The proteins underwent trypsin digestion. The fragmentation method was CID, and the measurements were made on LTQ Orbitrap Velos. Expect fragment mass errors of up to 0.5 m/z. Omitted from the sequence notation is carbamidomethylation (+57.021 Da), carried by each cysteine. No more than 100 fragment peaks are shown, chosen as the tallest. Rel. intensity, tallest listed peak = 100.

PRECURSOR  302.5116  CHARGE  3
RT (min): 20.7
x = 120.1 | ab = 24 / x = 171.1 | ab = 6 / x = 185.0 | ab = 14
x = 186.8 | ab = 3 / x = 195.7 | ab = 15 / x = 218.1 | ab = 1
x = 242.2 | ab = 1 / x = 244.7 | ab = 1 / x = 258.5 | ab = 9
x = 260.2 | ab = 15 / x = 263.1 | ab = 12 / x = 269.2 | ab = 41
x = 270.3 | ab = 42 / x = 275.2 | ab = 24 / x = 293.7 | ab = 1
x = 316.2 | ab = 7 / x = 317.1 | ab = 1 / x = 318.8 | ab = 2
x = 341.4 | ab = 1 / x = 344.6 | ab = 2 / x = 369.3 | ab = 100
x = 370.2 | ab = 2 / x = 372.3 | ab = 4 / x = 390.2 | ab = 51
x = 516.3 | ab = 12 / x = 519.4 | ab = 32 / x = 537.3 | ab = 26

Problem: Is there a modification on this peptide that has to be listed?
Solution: None to report.

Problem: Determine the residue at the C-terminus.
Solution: Residue: lysine (K).

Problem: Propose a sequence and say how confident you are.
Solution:
- RIVFDGAK, high

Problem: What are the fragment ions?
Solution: 120.1 = imm F, 185.0 = b3^2, 186.8 = y4-H2O^2, 195.7 = y4^2, 258.5 = b4^2, 260.2 = y5-H2O^2, 269.2 = y5^2, 270.3 = b2, 275.2 = y3, 316.2 = b5^2, 318.8 = y6^2, 369.3 = b3, 370.2 = b3 M+1, 390.2 = y4, 516.3 = b4, 537.3 = y5

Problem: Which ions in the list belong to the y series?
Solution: y3, y4, y5 and y6.